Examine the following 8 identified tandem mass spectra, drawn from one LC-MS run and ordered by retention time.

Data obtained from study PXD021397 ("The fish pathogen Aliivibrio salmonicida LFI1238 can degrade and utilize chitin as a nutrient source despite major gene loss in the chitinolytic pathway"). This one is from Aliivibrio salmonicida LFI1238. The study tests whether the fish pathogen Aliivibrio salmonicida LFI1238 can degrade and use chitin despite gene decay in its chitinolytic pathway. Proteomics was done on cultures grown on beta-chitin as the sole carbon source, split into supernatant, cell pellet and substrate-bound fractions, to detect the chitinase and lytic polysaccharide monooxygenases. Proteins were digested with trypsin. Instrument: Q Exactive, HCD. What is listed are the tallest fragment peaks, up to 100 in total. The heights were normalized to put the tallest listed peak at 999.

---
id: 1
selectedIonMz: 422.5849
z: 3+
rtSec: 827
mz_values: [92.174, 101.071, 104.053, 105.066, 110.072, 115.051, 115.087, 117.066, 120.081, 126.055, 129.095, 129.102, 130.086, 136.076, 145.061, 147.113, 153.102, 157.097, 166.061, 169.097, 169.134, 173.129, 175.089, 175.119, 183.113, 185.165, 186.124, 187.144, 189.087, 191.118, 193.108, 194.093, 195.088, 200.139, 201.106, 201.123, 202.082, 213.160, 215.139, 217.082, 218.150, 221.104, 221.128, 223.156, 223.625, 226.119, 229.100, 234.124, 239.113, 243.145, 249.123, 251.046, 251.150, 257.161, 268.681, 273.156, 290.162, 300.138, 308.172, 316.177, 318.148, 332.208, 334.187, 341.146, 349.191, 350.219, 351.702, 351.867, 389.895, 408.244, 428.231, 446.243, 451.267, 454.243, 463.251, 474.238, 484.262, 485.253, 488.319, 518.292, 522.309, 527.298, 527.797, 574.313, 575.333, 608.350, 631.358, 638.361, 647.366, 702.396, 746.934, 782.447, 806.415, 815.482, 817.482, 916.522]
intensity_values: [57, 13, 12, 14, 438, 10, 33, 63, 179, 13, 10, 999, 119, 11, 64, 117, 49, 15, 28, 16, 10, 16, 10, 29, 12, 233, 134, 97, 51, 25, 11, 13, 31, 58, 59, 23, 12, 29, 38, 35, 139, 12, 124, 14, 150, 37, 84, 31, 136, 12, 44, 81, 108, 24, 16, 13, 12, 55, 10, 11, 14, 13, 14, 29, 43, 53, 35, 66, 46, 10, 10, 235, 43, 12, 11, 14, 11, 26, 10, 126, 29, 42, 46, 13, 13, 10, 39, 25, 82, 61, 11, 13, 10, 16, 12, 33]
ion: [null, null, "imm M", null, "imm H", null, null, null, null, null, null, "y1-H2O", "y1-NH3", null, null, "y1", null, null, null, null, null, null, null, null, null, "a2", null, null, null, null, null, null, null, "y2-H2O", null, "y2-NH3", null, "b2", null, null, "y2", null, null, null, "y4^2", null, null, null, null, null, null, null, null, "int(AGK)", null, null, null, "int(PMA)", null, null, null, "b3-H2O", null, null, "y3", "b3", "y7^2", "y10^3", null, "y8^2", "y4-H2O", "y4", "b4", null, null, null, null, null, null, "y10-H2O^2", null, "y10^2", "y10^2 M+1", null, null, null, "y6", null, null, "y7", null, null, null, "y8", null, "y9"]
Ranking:
- VLHTLAGKPMAK 0.99
Explained intensity: 59%
Source protein: Bifunctional protein GlmU (glmU, B6EHG2)
Residues: 23-34

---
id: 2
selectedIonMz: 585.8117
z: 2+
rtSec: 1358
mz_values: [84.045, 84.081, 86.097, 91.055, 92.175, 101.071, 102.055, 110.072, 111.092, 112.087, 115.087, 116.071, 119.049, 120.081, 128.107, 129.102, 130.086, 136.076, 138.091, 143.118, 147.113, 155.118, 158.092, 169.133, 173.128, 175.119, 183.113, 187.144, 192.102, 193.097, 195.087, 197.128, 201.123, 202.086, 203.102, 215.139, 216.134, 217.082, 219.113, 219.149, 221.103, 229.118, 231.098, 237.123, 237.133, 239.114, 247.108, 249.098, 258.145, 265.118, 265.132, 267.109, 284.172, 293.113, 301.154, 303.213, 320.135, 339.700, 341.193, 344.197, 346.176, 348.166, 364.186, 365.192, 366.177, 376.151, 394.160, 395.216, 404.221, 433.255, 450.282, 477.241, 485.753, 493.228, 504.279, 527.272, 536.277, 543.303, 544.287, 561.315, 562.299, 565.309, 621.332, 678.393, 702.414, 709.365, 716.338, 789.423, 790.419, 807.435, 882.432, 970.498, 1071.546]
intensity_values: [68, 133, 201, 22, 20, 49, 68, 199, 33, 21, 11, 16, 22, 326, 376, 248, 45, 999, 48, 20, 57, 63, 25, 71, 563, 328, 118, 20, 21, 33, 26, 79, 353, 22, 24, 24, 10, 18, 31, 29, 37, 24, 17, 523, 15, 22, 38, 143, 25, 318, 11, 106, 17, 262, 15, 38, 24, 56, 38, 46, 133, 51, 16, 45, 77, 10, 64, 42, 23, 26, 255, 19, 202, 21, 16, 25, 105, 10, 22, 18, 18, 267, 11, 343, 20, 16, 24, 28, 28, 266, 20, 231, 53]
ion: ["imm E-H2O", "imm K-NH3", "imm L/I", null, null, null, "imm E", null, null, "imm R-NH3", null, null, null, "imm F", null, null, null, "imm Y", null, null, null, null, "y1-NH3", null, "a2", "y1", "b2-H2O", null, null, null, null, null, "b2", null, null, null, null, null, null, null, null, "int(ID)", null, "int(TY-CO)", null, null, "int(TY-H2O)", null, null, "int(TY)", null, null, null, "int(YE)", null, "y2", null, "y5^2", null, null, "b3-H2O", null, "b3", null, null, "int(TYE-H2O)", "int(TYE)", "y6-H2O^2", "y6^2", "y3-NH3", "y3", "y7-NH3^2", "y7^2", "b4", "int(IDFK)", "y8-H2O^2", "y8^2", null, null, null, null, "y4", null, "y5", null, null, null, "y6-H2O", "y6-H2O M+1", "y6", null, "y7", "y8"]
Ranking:
- VTYEIDFKR 0.99
Explained intensity: 73%
Source protein: 3-hydroxydecanoyl-[acyl-carrier-protein] dehydratase (fabA, B6ELS3)
Residues: 125-133
Likely co-fragmented peptide: QHVPVFVTEDM[Oxidation]IGHK/3 at m/z 584.96, with y1 147.113, y2 284.172, y3 341.193, b3 365.192, b5 561.315, y6 716.338

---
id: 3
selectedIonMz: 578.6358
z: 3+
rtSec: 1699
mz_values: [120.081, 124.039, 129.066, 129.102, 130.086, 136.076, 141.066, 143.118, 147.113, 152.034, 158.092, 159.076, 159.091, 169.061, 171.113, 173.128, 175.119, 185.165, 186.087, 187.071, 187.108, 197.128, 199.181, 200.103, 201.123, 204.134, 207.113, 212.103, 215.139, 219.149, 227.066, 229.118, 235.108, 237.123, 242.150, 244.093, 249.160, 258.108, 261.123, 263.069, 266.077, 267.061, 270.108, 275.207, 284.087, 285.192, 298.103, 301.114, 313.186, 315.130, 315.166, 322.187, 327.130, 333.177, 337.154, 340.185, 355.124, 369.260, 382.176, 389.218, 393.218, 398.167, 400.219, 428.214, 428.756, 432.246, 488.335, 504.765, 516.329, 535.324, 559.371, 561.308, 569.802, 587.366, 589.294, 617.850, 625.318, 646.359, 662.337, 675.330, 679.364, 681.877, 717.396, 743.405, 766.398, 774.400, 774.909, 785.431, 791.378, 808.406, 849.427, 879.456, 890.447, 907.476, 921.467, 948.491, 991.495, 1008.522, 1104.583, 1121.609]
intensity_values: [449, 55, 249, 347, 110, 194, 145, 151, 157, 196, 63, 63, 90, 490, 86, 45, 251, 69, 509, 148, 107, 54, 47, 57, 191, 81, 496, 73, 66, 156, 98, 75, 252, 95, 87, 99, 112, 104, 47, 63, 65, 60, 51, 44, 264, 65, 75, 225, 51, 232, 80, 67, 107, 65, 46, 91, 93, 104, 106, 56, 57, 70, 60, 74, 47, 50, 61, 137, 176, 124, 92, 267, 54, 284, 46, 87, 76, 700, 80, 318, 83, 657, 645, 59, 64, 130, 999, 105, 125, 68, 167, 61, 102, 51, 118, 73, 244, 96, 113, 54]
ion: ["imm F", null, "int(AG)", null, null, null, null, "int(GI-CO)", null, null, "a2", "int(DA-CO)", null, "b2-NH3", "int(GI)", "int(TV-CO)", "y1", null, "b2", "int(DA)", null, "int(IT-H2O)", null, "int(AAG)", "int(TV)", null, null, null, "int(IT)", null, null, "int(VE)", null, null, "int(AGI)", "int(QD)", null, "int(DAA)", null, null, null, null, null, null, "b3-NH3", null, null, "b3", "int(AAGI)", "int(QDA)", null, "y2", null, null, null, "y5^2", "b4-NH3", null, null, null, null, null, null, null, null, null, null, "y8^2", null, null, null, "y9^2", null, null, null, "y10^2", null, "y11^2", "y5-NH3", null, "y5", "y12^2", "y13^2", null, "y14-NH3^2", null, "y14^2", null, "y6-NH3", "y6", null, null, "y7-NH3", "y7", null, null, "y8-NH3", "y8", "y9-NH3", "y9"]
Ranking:
- GQDAAGIITVESNRFR 0.99
Explained intensity: 59%
Source protein: Amidophosphoribosyltransferase (purF, B6EIX1)
Residues: 28-43

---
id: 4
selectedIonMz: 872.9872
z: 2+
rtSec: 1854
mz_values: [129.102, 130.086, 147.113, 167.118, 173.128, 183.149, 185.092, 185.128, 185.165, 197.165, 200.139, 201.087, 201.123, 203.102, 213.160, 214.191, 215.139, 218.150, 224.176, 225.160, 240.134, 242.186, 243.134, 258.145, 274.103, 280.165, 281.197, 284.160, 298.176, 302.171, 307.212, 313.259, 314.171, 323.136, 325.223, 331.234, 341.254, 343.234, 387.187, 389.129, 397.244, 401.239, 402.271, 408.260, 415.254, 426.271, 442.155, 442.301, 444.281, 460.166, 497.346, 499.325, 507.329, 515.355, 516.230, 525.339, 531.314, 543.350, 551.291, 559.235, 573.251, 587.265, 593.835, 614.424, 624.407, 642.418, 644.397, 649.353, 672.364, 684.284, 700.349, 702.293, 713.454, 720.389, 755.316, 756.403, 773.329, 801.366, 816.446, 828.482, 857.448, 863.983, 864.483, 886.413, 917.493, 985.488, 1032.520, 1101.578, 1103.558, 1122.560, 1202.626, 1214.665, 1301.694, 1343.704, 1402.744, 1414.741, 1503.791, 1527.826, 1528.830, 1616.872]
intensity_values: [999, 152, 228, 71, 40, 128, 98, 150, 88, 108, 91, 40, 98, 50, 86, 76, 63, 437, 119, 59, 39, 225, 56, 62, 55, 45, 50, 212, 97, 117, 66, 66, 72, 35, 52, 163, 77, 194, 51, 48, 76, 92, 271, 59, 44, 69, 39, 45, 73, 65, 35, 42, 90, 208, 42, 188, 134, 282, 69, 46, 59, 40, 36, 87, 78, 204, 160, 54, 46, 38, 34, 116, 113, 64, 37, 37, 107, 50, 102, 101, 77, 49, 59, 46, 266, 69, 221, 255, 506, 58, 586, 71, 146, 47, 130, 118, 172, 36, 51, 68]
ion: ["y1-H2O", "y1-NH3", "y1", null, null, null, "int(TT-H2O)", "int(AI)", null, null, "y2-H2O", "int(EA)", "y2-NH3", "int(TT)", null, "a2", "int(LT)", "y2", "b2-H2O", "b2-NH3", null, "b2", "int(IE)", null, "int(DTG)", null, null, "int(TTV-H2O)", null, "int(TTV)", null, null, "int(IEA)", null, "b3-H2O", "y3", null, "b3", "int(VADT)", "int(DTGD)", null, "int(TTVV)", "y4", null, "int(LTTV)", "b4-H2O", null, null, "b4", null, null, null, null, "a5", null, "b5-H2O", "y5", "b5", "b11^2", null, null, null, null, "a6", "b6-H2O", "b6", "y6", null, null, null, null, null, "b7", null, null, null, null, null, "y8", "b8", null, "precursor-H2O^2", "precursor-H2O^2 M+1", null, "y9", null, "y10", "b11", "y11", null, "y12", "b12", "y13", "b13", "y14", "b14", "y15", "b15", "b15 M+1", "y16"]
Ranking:
- KLTTVVADTGDIEAIAK 0.99
Explained intensity: 78%
Source protein: Transaldolase (tal, B6ERE2)
Residues: 10-26
Likely co-fragmented peptide: VLNDKWGIESGLM[Oxidation]TTVHATTATQK/3 at m/z 873.11, with b2 213.160, y6 649.353, y7 720.389, b6 756.403, y8 857.448

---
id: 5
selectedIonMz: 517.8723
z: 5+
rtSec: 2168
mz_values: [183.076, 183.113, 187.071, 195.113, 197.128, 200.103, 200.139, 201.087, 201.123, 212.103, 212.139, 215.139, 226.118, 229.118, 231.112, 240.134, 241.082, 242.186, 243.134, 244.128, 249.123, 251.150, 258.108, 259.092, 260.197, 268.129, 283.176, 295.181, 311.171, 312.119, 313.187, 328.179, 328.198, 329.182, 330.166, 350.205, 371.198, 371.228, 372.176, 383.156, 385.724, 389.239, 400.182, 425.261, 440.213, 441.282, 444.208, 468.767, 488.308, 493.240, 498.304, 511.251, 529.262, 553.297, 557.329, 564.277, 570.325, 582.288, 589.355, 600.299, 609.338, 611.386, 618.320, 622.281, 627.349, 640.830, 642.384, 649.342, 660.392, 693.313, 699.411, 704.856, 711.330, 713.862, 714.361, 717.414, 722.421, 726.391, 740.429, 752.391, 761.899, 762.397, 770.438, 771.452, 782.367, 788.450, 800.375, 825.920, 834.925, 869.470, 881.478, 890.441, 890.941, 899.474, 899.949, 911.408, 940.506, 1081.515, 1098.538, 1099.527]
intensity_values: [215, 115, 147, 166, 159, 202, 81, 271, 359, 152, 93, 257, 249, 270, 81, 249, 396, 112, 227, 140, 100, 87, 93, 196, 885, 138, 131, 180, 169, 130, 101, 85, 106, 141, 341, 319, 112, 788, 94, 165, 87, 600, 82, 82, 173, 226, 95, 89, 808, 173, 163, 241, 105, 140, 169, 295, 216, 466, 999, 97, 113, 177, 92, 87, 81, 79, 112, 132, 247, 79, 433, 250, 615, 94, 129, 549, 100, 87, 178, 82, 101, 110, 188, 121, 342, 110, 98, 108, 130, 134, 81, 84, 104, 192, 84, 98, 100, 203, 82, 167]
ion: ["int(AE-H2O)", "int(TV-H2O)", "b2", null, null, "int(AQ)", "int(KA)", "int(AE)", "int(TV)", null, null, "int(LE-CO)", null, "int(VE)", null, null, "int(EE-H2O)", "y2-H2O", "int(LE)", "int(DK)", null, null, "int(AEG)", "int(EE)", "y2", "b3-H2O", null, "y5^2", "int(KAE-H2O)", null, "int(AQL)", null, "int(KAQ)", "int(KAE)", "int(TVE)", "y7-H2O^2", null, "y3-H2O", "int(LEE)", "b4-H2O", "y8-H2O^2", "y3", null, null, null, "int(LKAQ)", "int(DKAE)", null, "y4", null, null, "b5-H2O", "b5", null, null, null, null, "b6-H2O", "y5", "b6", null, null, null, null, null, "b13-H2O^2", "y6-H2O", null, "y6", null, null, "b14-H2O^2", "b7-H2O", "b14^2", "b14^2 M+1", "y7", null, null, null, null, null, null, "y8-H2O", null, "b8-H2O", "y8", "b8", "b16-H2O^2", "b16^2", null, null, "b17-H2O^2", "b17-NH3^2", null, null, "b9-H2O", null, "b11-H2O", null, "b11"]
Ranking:
- EGVDKAEAEGLKAQLEEAGATVEIK 0.99
Explained intensity: 70%
Source protein: Large ribosomal subunit protein bL12 (rplL, B6ENR4)
Residues: 97-121

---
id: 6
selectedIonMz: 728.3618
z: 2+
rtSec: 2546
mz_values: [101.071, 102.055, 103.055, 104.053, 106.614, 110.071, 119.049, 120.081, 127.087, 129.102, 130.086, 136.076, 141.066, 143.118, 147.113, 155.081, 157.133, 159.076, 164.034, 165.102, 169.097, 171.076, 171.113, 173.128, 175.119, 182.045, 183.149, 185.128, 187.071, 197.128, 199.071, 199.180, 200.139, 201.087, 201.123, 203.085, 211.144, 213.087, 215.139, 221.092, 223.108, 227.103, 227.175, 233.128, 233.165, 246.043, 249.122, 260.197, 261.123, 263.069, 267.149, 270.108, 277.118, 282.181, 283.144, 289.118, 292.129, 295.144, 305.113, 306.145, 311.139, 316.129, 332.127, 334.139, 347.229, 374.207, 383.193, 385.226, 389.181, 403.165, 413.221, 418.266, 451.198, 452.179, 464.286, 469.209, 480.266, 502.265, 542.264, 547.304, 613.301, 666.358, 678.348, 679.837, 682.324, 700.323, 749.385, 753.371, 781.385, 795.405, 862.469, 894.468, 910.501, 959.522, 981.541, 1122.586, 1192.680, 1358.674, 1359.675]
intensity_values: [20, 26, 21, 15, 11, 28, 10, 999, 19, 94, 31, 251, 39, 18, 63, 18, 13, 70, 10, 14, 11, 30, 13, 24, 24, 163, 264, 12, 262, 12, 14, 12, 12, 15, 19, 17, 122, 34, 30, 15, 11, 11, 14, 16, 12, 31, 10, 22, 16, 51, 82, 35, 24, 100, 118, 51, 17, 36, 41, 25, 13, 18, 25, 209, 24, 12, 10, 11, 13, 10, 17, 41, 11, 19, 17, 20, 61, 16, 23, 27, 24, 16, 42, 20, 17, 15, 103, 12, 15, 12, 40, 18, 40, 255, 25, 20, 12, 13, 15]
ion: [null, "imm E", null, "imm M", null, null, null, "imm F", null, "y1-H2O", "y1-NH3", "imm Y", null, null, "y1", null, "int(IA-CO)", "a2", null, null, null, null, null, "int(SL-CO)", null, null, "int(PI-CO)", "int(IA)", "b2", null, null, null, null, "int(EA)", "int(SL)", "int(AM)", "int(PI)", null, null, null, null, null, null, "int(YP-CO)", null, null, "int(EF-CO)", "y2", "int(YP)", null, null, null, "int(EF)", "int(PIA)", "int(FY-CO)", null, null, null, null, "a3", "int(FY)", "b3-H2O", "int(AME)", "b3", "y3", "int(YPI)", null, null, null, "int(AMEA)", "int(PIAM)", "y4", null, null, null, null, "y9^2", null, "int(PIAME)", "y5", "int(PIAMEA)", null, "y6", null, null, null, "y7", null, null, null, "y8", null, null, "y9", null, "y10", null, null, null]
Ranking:
- GEFYPIAMEASLK 0.99
Explained intensity: 73%
Source protein: Glutamine--fructose-6-phosphate aminotransferase [isomerizing] (glmS, B6EN88)
Residues: 475-487

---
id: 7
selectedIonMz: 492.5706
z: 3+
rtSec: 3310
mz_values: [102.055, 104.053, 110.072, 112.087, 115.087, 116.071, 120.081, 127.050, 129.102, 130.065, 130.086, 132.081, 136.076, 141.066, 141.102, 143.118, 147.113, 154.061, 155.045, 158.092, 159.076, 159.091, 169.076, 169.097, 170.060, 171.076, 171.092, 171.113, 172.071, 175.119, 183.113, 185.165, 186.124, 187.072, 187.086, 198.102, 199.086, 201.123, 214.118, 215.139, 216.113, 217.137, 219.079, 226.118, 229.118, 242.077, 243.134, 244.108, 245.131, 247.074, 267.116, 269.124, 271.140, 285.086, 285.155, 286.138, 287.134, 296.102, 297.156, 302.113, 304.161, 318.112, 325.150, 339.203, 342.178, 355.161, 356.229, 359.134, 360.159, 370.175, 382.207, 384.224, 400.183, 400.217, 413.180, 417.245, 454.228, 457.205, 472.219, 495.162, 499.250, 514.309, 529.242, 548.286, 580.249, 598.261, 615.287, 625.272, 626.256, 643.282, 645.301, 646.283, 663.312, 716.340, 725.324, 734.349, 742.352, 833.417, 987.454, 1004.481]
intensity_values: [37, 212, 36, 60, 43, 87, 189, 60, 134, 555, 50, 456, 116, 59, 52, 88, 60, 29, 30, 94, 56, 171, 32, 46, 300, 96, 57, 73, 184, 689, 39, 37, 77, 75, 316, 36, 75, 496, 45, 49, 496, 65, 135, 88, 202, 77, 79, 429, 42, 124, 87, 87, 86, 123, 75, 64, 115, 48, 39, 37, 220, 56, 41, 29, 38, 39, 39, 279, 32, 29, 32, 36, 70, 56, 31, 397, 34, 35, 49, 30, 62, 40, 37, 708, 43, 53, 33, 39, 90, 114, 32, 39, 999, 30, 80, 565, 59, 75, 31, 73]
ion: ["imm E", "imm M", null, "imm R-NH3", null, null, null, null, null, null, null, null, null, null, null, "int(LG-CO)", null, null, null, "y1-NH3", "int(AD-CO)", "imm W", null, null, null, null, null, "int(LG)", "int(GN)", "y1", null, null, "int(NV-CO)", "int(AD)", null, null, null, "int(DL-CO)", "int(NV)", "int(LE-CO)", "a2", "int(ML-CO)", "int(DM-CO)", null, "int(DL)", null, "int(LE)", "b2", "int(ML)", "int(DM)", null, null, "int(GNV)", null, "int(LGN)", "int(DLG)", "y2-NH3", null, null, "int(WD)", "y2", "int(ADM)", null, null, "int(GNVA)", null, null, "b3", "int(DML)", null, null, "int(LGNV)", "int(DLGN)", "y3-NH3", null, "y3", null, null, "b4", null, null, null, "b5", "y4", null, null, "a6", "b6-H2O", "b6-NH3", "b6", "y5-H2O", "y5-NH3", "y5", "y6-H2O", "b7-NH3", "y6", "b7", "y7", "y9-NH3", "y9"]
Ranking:
- GWDLGNVADMLER 0.99
Explained intensity: 68%
Source protein: DNA gyrase subunit A (gyrA, B6EN41)
Residues: 419-431

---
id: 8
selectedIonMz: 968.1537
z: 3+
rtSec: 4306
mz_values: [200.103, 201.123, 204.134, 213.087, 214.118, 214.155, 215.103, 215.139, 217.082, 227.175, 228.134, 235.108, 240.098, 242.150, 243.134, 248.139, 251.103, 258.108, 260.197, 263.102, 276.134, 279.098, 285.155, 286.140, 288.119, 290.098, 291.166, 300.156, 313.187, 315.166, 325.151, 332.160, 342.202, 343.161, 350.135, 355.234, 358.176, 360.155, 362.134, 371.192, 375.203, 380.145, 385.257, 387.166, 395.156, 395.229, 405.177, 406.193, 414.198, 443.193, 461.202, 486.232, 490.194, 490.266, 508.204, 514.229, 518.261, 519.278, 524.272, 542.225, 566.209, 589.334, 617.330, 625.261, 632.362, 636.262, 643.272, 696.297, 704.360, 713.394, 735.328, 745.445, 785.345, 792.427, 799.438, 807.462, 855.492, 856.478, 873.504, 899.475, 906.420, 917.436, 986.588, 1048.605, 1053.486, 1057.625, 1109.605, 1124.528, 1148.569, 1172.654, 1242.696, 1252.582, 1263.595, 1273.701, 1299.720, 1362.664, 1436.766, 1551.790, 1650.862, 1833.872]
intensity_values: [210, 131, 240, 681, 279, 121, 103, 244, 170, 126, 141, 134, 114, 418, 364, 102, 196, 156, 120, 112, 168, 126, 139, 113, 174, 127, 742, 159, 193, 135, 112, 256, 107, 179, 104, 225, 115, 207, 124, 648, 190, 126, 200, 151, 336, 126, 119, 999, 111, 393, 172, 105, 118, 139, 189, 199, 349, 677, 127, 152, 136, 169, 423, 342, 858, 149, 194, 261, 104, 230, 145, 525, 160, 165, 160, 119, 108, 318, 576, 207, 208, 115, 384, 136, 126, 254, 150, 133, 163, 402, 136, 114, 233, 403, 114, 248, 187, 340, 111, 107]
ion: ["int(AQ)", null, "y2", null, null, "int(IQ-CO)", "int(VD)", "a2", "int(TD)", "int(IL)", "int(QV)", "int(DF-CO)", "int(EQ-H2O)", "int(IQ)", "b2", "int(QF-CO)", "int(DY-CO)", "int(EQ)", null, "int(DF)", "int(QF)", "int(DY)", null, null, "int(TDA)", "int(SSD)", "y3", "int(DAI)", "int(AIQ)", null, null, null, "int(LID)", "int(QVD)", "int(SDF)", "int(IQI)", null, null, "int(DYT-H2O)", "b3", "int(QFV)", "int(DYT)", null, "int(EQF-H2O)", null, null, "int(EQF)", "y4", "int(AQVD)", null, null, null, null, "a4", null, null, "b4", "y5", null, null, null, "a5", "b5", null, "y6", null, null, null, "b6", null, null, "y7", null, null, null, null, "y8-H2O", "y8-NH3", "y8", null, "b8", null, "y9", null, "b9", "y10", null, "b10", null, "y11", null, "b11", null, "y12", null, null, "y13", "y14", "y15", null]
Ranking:
- LEQFVSSDFAQVDYTDAIQILIDSGK 0.99
Explained intensity: 64%
Source protein: Asparagine--tRNA ligase (asnS, B6EKD0)
Residues: 300-325